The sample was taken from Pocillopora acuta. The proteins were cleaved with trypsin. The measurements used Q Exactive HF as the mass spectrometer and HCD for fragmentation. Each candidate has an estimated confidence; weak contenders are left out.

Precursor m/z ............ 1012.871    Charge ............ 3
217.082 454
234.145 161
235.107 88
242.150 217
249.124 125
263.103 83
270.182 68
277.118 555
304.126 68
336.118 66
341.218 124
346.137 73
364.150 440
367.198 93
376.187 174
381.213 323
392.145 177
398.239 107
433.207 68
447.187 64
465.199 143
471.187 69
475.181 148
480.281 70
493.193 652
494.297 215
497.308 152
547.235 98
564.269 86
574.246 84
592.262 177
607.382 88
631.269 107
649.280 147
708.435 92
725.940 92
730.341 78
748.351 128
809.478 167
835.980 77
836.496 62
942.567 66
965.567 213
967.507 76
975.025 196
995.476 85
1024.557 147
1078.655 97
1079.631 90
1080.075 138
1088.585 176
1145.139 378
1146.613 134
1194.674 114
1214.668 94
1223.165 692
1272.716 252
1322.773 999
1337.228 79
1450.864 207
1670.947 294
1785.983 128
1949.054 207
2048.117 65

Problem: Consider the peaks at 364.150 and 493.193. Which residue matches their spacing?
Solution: The gap equals 129.043 and corresponds to glutamate (E), which has a residue mass of 129.043.

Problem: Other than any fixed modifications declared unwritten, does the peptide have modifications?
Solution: Nope.

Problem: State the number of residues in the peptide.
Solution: Its length is 27 residues.

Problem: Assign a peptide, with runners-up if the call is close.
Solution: TDFEVGVLQVYDGYKPFLGVTTLLFSK, probability 0.99

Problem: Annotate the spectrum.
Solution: b2 at 217.08; y2 at 234.15; int. FS at 235.11; int. LQ at 242.15; int. FE-CO at 249.12; int. DF at 263.10; int. GVL at 270.18; int. FE at 277.12; int. YDG at 336.12; int. VLQ at 341.22; b3-H2O at 346.14; b3 at 364.15; int. FEV at 376.19; y3 at 381.21; int. DFE at 392.15; int. GVLQ at 398.24; int. FEVG at 433.21; a4 at 465.20; b4-H2O at 475.18; b4 at 493.19; y4 at 494.30; a5 at 564.27; b5-H2O at 574.25; b5 at 592.26; y5 at 607.38; b6-H2O at 631.27; b6 at 649.28; y6 at 708.44; y13 2+ at 725.94; b7-H2O at 730.34; b7 at 748.35; y7 at 809.48; y15 2+ at 835.98; y9 at 965.57; y17 2+ at 975.03; y18 2+ at 1024.56; y10 at 1078.66; y19-NH3 2+ at 1080.08; y19 2+ at 1088.59; y20 2+ at 1145.14; y21 2+ at 1194.67; y22-NH3 2+ at 1214.67; y22 2+ at 1223.17; y23 2+ at 1272.72; y12 at 1322.77; y24 2+ at 1337.23; y13 at 1450.86; y15 at 1670.95; y16 at 1785.98; y17 at 1949.05; y18 at 2048.12